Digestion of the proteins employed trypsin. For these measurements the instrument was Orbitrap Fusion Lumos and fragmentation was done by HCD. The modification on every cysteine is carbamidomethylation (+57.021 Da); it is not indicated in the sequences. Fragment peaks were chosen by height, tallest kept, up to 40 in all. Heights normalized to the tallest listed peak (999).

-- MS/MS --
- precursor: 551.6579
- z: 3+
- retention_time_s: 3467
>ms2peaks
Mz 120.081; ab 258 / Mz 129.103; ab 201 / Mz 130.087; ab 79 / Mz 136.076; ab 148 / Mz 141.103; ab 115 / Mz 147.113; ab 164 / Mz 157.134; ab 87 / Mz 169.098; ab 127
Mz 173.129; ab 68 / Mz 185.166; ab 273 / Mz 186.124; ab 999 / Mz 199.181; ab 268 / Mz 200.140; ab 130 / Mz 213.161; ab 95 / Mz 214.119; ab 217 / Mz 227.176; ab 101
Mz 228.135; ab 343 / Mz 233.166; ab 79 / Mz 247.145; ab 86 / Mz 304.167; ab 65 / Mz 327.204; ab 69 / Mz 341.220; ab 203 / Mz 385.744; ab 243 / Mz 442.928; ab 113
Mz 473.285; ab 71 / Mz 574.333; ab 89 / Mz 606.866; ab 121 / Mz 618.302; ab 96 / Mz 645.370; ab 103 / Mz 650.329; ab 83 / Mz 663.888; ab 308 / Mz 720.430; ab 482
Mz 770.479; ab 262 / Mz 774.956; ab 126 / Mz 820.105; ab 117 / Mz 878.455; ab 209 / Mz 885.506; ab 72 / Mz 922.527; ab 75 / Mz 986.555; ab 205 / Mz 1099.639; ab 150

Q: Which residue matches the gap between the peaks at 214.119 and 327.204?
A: Taking the difference yields 113.085, in agreement with leucine or isoleucine (L/I), residue mass 113.084.

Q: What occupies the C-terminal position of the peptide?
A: Lysine [K].

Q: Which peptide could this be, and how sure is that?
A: NVLNILTDPKEGVIK
Confidence: high, 99%

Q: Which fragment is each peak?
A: 129.10 -> y1-H2O+; 130.09 -> y1-NH3+; 147.11 -> y1+; 185.17 -> int(VL-CO); 186.12 -> a2+; 199.18 -> int(IL-CO); 200.14 -> int(LN-CO); 213.16 -> int(VL); 214.12 -> b2+; 227.18 -> int(IL); 228.14 -> int(LN); 327.20 -> b3+; 341.22 -> int(LNI); 385.74 -> y7++; 442.93 -> y12+++; 606.87 -> y11++; 663.89 -> y12++; 720.43 -> y13++; 770.48 -> y7+; 885.51 -> y8+; 986.56 -> y9+; 1099.64 -> y10+